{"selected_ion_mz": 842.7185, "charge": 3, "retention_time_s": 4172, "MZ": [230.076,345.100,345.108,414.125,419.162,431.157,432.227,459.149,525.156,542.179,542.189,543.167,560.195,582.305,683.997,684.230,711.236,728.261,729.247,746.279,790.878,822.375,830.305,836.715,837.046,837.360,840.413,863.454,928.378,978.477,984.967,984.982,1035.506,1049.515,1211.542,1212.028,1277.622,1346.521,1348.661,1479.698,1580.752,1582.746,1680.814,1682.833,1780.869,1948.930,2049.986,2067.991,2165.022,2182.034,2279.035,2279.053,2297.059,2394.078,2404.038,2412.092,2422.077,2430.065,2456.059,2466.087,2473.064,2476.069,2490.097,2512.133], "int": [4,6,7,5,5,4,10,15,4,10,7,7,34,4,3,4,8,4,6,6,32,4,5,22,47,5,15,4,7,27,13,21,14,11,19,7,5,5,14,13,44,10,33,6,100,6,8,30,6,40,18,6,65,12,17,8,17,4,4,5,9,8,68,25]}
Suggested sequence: NDDNTWTVTMADLAN[+0.9840]GDKETSVK (0.99)
PTMs: deamidation on N15; Elemental formula: C104H164N28O43S; Theoretical neutral mass: 2525.1228 Da; Precursor mass error: +4.3 ppm; Backbone bonds with an ion: 14 of 22; Neutral mass: 2525.134 Da; Order not fixed by the main ion series: D12-L13, G16-K23
Matched peaks: {"y_17": 1780.87, "y_21": 2297.06, "prec-NH3^3": 837.05, "y_15": 1580.75, "y_20": 2182.03, "b_5": 560.20, "y_15^2": 790.88, "y_19": 2067.99, "y_9": 978.48, "prec-H2O^3": 836.72, "y_16^2": 840.41, "b_4": 459.15, "y_13": 1348.66, "y_14": 1479.70, "y_22-H2O": 2394.08, "y_10": 1049.52, "y_8^2": 432.23, "y_19-H2O": 2049.99, "y_22": 2412.09, "b_3": 345.11, "b_5-NH3": 543.17, "b_5-H2O": 542.19, "b_8-H2O": 928.38, "y_21-H2O": 2279.05, "y_20-NH3": 2165.02, "y_18-H2O": 1948.93, "b_6-NH3": 729.25, "b_6": 746.28, "y_12": 1277.62, "int TMAD": 419.16, "b_12-H2O": 1346.52, "b_7-NH3": 830.31, "b_6-H2O": 728.26, "y_8": 863.45, "b_2": 230.08}

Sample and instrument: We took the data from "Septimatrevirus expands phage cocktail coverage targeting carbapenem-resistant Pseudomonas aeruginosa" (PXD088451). The peptides come from proteins digested with trypsin. Acquisition was done on timsTOF HT.